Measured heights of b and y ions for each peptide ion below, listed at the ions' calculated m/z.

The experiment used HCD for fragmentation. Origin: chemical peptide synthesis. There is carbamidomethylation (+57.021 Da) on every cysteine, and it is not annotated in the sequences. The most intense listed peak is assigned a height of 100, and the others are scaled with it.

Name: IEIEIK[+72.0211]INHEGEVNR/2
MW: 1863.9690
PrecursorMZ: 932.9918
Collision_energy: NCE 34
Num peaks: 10
175.12 100 y1
243.13 95 b2
289.16 11 y2
356.22 17 b3
485.26 29 b4
574.29 28 y5
703.34 17 y6
954.44 22 y8
1067.52 24 y9
1267.64 16 y10

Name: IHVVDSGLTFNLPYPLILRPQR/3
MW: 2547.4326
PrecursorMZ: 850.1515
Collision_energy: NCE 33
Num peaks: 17
175.12 15 y1
251.15 100 b2
350.22 44 b3
400.23 10 y3
496.82 4 y8++
564.31 4 b5
626.88 13 y10++
740.44 6 y12++
813.98 4 y13++
864.50 7 y14++
949.55 4 y16++
992.64 5 y8
993.07 47 y17++
1050.58 23 y18++
1100.12 46 y19++
1149.65 49 y20++
1252.75 10 y10

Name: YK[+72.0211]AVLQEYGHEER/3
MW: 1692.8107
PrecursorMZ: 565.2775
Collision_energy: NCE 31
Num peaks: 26
175.12 100 y1
285.64 9 y4++
304.16 26 y2
314.15 18 y5++
364.19 85 b2
388.22 34 b6++
395.68 27 y6++
433.20 52 y3
435.22 39 b3
524.23 11 y8++
534.29 31 b4
570.26 16 y4
580.77 55 y9++
627.28 66 y5
630.30 28 y10++
631.31 13 b10++
647.38 10 b5
665.82 71 y11++
765.88 19 y12++
775.43 6 b6
790.35 66 y6
904.48 12 b7
919.39 54 y7
1047.45 47 y8
1160.53 24 y9
1330.64 5 y11